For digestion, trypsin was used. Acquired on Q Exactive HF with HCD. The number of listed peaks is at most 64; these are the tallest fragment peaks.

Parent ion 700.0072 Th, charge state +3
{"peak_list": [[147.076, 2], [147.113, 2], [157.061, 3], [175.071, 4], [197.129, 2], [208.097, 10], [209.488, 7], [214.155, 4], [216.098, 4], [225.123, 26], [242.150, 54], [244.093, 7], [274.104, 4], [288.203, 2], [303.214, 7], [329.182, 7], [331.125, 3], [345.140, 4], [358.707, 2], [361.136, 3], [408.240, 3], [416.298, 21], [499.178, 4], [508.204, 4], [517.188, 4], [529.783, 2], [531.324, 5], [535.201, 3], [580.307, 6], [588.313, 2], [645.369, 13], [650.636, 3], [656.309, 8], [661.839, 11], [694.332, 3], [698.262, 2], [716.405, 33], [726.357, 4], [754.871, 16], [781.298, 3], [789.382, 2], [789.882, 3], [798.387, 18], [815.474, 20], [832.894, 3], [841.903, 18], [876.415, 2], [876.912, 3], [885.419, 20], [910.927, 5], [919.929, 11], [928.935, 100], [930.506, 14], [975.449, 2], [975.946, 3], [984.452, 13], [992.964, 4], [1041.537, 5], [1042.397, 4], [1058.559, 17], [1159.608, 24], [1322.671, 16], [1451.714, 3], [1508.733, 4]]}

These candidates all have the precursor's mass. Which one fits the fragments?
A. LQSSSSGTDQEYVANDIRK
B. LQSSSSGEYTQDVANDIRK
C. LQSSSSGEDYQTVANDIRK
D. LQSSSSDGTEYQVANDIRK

LQSSSSGEYTQDVANDIRK, labeled B.

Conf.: 0.99
Peak identities:
- y_17^2+, 928.94
- b_2, 242.15
- y_6, 716.41
- b_2-NH3, 225.12
- y_10, 1159.61
- y_3, 416.30
- y_7, 815.47
- y_16^2+, 885.42
- y_15^2+, 841.90
- y_14^2+, 798.39
- y_9, 1058.56
- y_11, 1322.67
- y_13^2+, 754.87
- y_8, 930.51
- y_5, 645.37
- y_18-NH3^2+, 984.45
- y_17-H2O^2+, 919.93
- y_11^2+, 661.84
- b_3, 329.18
- y_2, 303.21
- internal QD, 244.09
- y_10^2+, 580.31
- y_4, 531.32
- y_9-NH3, 1041.54
- y_13, 1508.73
- internal TQD, 345.14
- internal QS, 216.10
- internal SGE, 274.10
- a_2, 214.16
- y_18^2+, 992.96
- y_12^2+, 726.36
- internal YTQD, 508.20
- internal SS, 175.07
- internal SSGE, 361.14
- y_7^2+, 408.24
- parent-NH3^3+, 694.33
- y_12, 1451.71
- y_14-H2O^2+ isotope, 789.88
- y_16-NH3^2+, 876.91
- y_15-H2O^2+, 832.89
- internal SS-H2O, 157.06
- internal SS-CO, 147.08
- y_9^2+, 529.78
- y_1, 147.11
- y_16-H2O^2+, 876.42
- y_14-H2O^2+, 789.38
- y_6^2+, 358.71